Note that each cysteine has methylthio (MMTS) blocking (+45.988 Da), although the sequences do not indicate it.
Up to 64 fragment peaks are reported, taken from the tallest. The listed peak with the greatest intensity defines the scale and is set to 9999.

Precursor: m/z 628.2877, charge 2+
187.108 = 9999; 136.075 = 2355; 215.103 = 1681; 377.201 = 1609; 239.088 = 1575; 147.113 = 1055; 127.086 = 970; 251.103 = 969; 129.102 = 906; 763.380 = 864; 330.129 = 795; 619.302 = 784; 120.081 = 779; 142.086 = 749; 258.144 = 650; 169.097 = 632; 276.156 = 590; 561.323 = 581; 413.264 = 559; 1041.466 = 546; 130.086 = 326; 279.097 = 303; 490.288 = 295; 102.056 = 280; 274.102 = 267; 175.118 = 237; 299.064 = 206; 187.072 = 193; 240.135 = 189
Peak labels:
147.113	y1 +K
276.156	y2 +E
377.201	y3 +T
490.288	y4 +L
561.323	y5 +A
763.380	y7 +SD
1041.466	y9 +DY
215.103	b2 +DV
330.129	b3 +D
129.102	y1-H2O
130.086	y1-NH3
258.144	y2-H2O
187.108	a2
187.072	internal DA
251.103	internal YS
274.102	internal SDA
279.097	internal DY
102.056	immonium E
136.075	immonium Y
Possible peptides:
  DVDYSDALTEK: almost certain
Molecular formula: C53H82N12O23 | Calculated mass: 1254.5616 Da | Intensity explained: 78% | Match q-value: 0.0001 | Measured neutral mass: 1254.561 Da | Residues the ladder does not order: D1-V2, S5-D6

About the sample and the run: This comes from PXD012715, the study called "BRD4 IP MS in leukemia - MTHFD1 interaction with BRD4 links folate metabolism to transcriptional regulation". The sample material stems from Homo sapiens. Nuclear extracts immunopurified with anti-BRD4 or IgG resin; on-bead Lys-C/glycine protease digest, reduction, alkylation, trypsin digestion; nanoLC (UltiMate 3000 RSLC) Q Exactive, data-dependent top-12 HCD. Sample conditions: material: nuclear extract of leukemia cells; treatment: anti-BRD4 pull-down; extract: BRD4 immunopurification, on-bead digest. Cleaved with trypsin. The instrument in this experiment was Q Exactive; ions were fragmented by HCD.